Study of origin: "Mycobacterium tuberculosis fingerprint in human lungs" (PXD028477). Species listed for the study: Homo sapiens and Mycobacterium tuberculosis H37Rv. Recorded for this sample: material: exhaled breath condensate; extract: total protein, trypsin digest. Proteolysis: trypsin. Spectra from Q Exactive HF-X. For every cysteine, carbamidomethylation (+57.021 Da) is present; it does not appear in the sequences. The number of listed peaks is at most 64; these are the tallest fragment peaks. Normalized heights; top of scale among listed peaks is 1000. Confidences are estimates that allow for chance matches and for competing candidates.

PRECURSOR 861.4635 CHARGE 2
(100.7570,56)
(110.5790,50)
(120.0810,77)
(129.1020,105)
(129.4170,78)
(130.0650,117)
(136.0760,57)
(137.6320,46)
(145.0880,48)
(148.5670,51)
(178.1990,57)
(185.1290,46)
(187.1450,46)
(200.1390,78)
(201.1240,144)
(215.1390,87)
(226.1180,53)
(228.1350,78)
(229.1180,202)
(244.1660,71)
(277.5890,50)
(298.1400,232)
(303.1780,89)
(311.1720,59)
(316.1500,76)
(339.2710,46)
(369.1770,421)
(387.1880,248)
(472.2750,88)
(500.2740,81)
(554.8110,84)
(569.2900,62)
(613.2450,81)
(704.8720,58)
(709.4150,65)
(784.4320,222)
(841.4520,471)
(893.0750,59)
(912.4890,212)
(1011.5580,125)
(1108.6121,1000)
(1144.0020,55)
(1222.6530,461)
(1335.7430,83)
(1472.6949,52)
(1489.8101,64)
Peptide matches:
- DLSAINPVAGPAELAAGR | very high, 99%
Modifications: none | Error: +1.0 ppm | Backbone bonds with an ion: 10 of 17 | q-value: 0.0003 | Organism: Mycobacterium tuberculosis | Order not shown by the fragments: D1-L2, P11-A15, A16-R18
Peak labels:
ion	m/z
y3	303.1780
y8	784.4320
y9	841.4520
y10	912.4890
y11	1011.5580
y12	1108.6121
y12++	554.8110
y13	1222.6530
y14	1335.7430
b2	229.1180
b3	316.1500
b4	387.1880
b5	500.2740
b3-H2O	298.1400
b4-H2O	369.1770
a2	201.1240
a5	472.2750
int(AI)	185.1290
int(IN-CO)	200.1390
int(AGP)	226.1180
int(IN)	228.1350
int(NPV)	311.1720